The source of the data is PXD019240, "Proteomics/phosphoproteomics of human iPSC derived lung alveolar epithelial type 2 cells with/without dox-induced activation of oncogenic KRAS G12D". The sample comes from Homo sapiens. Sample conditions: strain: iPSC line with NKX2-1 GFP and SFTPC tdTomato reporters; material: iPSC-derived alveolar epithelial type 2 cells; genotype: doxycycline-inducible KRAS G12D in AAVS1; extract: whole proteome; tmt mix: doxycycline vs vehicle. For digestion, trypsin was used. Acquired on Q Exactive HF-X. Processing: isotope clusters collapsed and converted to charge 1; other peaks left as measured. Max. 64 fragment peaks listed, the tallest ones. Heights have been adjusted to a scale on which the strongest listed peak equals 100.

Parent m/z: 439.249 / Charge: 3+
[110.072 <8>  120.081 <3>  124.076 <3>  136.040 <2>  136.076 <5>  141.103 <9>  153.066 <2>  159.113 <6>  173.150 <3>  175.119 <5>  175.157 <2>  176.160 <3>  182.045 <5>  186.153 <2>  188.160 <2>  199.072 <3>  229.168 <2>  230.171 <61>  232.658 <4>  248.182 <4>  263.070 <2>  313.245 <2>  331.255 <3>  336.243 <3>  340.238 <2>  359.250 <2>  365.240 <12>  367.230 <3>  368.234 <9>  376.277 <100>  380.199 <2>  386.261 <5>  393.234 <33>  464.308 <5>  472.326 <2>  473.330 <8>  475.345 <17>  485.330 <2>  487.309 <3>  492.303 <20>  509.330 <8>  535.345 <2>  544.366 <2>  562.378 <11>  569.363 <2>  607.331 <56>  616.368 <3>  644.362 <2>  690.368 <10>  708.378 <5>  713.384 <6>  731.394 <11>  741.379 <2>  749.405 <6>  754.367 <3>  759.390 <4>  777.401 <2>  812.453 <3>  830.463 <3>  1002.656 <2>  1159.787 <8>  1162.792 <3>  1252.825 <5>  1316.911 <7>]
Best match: [TMT6plex]-YVDM[Oxidation]SVK[TMT6plex] - confident
Modified residues: a TMT 6/10/11-plex tag on the N-terminus, oxidation on M4 and a TMT 6/10/11-plex tag on K7 | Elemental formula: C53[13C]8H100N10[15N]2O17S | Backbone bonds with an ion: 6 of 6 | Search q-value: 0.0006 | Source protein: ATP synthase peripheral stalk subunit OSCP, mitochondrial (ATP5PO, P48047) | Organism: Homo sapiens
Fragment annotation: y1 376.277 | y2 475.345 | y3 562.378 | b1 393.234 | b2 492.303 | b3 607.331 | b4 754.367 | y1-17 359.250 | y3-18 544.366 | b4-64 690.368 | b5-64 777.401 | a1 365.240 | a2 464.308 | internal DM[Oxidation] 263.070 | immonium Y 136.076 | cleaved tag 230.171